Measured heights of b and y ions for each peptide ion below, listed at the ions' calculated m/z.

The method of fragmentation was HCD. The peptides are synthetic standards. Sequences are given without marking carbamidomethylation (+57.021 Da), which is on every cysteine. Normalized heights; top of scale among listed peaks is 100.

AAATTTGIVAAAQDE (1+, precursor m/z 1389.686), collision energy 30
1) 143.081;12 (b2)
2) 148.060;5 (y1)
3) 214.119;12 (b3)
4) 263.087;8 (y2)
5) 315.166;20 (b4)
6) 391.146;25 (y3)
7) 416.214;11 (b5)
8) 462.183;19 (y4)
9) 517.262;8 (b6)
10) 533.220;20 (y5)
11) 574.283;69 (b7)
12) 604.257;25 (y6)
13) 687.367;100 (b8)
14) 703.326;21 (y7)
15) 786.436;81 (b9)
16) 816.410;8 (y8)
17) 857.473;67 (b10)
18) 928.510;34 (b11)
19) 999.547;15 (b12)
20) 1127.605;8 (b13)

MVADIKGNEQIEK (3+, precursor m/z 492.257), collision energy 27
1) 147.113;4 (y1)
2) 231.116;17 (b2)
3) 276.155;4 (y2)
4) 389.239;2 (y3)
5) 417.180;1 (b4)
6) 473.254;9 (y8(2+))
7) 517.298;2 (y4)
8) 529.796;29 (y9(2+))
9) 587.309;10 (y10(2+))
10) 622.828;100 (y11(2+))
11) 672.362;33 (y12(2+))
12) 817.405;15 (y7)
13) 945.500;4 (y8)

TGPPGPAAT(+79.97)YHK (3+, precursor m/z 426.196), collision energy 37
1) 147.113;75 (y1)
2) 159.076;72 (b2)
3) 256.129;22 (b3)
4) 284.172;100 (y2)
5) 353.182;8 (b4)
6) 410.203;76 (b5)
7) 447.235;47 (y3)
8) 867.376;9 (y7)

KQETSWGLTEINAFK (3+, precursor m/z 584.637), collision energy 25
1) 147.113;5 (y1)
2) 240.134;2 (y4(2+))
3) 294.181;6 (y2)
4) 365.218;5 (y3)
5) 380.685;4 (b6(2+))
6) 386.203;2 (b3)
7) 409.196;10 (b7(2+))
8) 411.721;28 (y7(2+))
9) 465.738;6 (b8(2+))
10) 468.263;6 (y8(2+))
11) 479.261;17 (y4)
12) 487.251;4 (b4)
13) 516.261;15 (b9(2+))
14) 574.283;20 (b5)
15) 589.814;3 (y10(2+))
16) 592.345;47 (y5)
17) 721.388;52 (y6)
18) 729.865;3 (b13(2+))
19) 760.362;17 (b6)
20) 803.399;3 (b14(2+))
21) 817.384;78 (b7)
22) 822.436;100 (y7)
23) 930.468;32 (b8)
24) 935.520;9 (y8)
25) 992.541;16 (y9)
26) 1031.516;4 (b9)
27) 1160.558;3 (b10)

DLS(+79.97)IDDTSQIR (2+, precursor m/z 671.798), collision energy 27
1) 175.119;10 (y1)
2) 229.118;8 (b2)
3) 288.203;8 (y2)
4) 396.117;8 (b3)
5) 416.262;5 (y3)
6) 503.294;11 (y4)
7) 604.341;17 (y5)
8) 719.368;19 (y6)
9) 834.395;100 (y7)
10) 947.479;15 (y8)
11) 1114.478;18 (y9)

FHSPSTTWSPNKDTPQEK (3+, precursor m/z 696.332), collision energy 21
1) 147.113;2 (y1)
2) 276.155;2 (y2)
3) 285.135;56 (b2)
4) 372.167;18 (b3)
5) 501.267;3 (y4)
6) 528.770;7 (y9(2+))
7) 572.286;3 (y10(2+))
8) 602.314;5 (y5)
9) 665.325;2 (y11(2+))
10) 743.341;7 (b13(2+))
11) 793.865;2 (b14(2+))
12) 809.889;3 (y14(2+))
13) 858.415;37 (y15(2+))
14) 901.931;100 (y16(2+))
15) 906.421;2 (b16(2+))
16) 970.461;2 (y17(2+))
17) 970.942;5 (b17(2+))
18) 1031.458;3 (b9)
19) 1056.532;3 (y9)

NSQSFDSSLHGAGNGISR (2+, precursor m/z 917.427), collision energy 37
1) 175.119;10 (y1)
2) 202.082;7 (b2)
3) 262.151;8 (y2)
4) 330.141;19 (b3)
5) 417.173;7 (b4)
6) 432.257;18 (y4)
7) 434.723;21 (y9(2+))
8) 603.321;30 (y6)
9) 674.358;20 (y7)
10) 731.379;100 (y8)
11) 752.861;8 (y15(2+))
12) 868.438;85 (y9)
13) 981.522;19 (y10)
14) 1068.554;26 (y11)
15) 1155.587;50 (y12)
16) 1270.613;37 (y13)
17) 1417.682;18 (y14)
18) 1504.714;25 (y15)